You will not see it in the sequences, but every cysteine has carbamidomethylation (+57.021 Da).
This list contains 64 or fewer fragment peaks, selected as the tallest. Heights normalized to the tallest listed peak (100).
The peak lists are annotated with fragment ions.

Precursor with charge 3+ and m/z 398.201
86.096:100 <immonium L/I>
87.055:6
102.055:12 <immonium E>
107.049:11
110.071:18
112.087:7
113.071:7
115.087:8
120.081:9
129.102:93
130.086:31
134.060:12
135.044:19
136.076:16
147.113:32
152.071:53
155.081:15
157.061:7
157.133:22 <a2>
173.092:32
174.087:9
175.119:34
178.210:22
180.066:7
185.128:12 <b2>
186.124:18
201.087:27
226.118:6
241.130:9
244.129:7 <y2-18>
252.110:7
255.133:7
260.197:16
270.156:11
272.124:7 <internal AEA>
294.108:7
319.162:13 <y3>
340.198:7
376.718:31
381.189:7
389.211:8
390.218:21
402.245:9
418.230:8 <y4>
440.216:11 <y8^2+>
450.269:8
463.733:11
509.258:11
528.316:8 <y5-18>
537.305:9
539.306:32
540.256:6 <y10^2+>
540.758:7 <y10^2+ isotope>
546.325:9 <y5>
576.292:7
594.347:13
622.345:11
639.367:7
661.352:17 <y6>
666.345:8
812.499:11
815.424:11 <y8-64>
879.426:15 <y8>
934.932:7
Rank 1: IAEAM[+15.9949]DKVGKD
Estimated confidence: very high, 99%
PTMs: oxidation on M5
Elemental formula: C49H85N13O19S
Share of listed intensity explained: 25%
Residues whose order the peaks leave open: A4-M5, G9-D11

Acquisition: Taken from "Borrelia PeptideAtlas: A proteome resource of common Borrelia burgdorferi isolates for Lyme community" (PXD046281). The sample under study is from Borreliella burgdorferi. Experimental condition: run type: fraction series; strain: B31-5A4; extract: total proteome, high pH reversed-phase fractionation; fraction: fraction 11.